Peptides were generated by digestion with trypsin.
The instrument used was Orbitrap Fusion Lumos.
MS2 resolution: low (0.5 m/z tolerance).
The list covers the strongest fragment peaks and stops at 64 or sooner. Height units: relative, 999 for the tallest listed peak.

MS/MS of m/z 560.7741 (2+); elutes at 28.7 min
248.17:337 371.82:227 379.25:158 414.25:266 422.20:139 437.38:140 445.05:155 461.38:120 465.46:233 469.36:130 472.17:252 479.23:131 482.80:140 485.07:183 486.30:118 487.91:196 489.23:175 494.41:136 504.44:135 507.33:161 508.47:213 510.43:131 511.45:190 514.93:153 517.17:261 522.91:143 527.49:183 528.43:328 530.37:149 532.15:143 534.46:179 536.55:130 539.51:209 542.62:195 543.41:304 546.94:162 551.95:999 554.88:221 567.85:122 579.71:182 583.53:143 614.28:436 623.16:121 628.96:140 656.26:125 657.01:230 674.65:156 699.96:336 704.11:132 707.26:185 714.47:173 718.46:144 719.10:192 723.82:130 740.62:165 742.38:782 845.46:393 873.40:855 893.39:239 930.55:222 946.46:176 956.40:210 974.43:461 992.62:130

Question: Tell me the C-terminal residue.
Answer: K = lysine.

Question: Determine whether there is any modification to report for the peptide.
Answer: No, nothing to report.

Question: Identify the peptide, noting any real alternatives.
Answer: ARADAEQMTK
Reliability: secure, 99%

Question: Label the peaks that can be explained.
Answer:
  248.17 y2+
  379.25 y3+
  507.33 y4+
  707.26 y6+
  893.39 y8+
  414.25 b4+
  614.28 b6+
  742.38 b7+
  873.40 b8+
  974.43 b9+
  489.23 y4-H2O+
  956.40 b9-H2O+
  551.95 parent-H2O++